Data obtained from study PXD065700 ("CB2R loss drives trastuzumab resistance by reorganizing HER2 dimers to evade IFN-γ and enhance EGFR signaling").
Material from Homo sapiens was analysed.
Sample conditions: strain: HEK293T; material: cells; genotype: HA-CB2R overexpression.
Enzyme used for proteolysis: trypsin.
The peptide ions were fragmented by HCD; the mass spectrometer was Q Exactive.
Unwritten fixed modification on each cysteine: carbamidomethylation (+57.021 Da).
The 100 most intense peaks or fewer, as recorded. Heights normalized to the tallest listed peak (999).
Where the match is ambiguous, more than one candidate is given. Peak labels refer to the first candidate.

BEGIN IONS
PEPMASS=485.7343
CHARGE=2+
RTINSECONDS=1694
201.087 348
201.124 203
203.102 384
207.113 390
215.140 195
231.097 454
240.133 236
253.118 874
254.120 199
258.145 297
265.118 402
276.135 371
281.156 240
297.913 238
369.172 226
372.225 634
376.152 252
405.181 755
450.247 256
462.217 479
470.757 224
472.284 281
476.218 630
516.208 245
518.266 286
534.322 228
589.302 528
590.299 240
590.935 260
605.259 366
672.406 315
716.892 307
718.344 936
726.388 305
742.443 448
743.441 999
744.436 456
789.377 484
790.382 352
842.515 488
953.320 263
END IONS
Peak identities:
253.118 y2
254.120 y2 M+1
276.135 b2
405.181 b3
518.266 b4
589.302 b5
718.344 b6
789.377 b7
790.382 b7 M+1
Top candidate: M(+15.99)KEIAEAY - very strong
Calculated mass: 969.4477 Da
Precursor mass error: +6.5 ppm
Share of listed intensity explained: 30%
Stretches of unproven order: M1-K2